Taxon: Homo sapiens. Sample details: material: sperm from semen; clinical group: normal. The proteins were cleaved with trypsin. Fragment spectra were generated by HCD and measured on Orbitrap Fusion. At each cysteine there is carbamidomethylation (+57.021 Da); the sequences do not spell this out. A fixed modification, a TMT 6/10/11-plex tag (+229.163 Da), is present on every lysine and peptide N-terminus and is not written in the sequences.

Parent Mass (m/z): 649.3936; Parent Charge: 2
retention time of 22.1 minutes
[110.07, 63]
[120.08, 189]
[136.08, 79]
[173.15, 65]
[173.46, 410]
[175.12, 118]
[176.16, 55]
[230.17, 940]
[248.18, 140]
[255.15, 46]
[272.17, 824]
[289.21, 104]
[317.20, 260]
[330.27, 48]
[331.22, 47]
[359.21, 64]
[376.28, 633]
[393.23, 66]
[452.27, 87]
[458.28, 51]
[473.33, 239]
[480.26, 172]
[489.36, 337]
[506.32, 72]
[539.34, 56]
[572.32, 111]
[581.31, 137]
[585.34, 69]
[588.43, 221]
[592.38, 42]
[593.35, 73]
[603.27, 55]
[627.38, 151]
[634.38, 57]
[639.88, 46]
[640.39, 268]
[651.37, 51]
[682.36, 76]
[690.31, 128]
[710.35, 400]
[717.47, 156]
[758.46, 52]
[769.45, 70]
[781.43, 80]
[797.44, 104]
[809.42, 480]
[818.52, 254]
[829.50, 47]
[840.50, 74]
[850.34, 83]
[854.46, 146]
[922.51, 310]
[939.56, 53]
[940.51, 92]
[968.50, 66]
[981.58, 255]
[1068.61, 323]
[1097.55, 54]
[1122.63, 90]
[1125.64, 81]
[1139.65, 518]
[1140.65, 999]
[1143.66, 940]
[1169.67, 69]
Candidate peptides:
* SYTEVLK: very high, 99%
Molecular formula: C54[13C]8H102N10[15N]2O17; Theoretical neutral mass: 1296.7695 Da; Precursor mass error: +2.4 ppm; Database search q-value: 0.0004; Protein match: Testis-expressed protein 36 (TEX36, Q5VZQ5); Location: 161-167; Protein's organism: Homo sapiens; Precursor neutral mass: 1296.773 Da; Order not shown by the fragments: none
Peaks accounted for: y1 = 376.28; y2 = 489.36; y3 = 588.43; y4 = 717.47; y5 = 818.52; y6 = 981.58; b1 = 317.20; b2 = 480.26; b3 = 581.31; b4 = 710.35; b5 = 809.42; b6 = 922.51; a1 = 289.21; a2 = 452.27; a4 = 682.36; a5 = 781.43; precursor-H2O++ = 640.39; Y immonium = 136.08; whole tag = 230.17